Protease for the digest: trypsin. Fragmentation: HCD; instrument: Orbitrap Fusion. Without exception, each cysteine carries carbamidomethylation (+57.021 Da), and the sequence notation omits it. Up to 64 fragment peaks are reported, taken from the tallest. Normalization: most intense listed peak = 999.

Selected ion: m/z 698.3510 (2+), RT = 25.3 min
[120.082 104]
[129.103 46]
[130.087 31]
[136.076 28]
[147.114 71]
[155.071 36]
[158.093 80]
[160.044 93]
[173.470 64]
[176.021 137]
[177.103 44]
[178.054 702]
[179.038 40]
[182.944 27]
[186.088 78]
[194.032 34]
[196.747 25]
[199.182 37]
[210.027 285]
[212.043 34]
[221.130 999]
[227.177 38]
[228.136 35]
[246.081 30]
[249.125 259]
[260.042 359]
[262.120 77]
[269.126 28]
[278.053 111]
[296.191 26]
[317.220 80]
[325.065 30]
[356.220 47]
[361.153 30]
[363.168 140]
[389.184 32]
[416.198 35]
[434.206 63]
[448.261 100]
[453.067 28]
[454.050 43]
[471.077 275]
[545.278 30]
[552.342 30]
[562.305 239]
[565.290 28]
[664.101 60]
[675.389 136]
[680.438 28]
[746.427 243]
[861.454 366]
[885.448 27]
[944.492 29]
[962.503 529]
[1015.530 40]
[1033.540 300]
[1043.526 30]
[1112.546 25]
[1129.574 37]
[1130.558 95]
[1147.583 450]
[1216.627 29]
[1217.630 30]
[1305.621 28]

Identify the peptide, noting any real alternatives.
* TFNATDAINMGIK (prob. 99%)

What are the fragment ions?
immonium F (120.082), y1-H2O (129.103), y1-NH3 (130.087), y1 (147.114), int NA-CO (158.093), int NA (186.088), a2 (221.130), int IN (228.136), b2 (249.125), int FN (262.120), y3 (317.220), b3 (363.168), b4-H2O (416.198), b4 (434.206), y4 (448.261), y5-NH3 (545.278), y5 (562.305), y11-H2O++ (565.290), y6 (675.389), y7 (746.427), y8 (861.454), y9-H2O (944.492), y9 (962.503), y10-H2O (1015.530), y10 (1033.540), y11-H2O (1129.574), y11-NH3 (1130.558), y11 (1147.583)

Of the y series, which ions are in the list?
y1, y3, y4, y5, y6, y7, y8, y9, y10 and y11.

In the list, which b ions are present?
b2, b3 and b4.

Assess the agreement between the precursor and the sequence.
Taking 698.3505 as the calculated m/z, the error equals +0.7 ppm.

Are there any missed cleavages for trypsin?
No, none.